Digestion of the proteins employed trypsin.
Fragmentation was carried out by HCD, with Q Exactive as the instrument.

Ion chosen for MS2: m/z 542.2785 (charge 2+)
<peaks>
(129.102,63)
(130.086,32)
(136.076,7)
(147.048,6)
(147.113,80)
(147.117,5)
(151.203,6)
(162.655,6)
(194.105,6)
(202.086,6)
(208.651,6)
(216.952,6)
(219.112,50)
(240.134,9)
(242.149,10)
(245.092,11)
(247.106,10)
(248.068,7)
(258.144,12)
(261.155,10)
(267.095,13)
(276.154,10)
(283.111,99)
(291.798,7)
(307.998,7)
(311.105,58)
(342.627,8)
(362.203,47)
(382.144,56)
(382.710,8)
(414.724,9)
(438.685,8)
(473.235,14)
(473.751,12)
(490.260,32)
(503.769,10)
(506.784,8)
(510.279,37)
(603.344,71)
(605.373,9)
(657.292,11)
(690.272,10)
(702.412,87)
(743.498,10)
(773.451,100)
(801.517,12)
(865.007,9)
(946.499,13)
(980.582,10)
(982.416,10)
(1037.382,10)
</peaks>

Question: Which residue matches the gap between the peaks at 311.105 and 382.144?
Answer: The gap comes to 71.039. The residue that fits is alanine (A), residue mass 71.037.

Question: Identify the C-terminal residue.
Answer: Lysine, written K.

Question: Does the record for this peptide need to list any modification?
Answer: Yes, the peptide has oxidation on M1.

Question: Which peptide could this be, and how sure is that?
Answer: M(+15.99)YAVIQTGGK
Assignment confidence: 99%

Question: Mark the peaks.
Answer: [(129.102, "y1-18"), (130.086, "y1-17"), (136.076, "imm Y"), (147.113, "y1"), (242.149, "internal-IQ"), (247.106, "b2-64"), (261.155, "y3"), (283.111, "a2"), (311.105, "b2"), (362.203, "y4"), (382.144, "b3"), (473.235, "y5-17"), (490.260, "y5"), (510.279, "precursor-64^2"), (603.344, "y6"), (702.412, "y7"), (773.451, "y8")]

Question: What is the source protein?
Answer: Large ribosomal subunit protein bL21 (rplU, A0A2K8UDU7), residues 1 to 10.

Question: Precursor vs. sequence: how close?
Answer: The mass error is -0.5 ppm, as the calculated m/z is 542.2788.

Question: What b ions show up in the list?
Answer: b2 and b3.

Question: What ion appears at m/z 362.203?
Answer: The annotation at m/z 362.203 is y4, which stands for the last 4 residues (TGGK), charge 1+.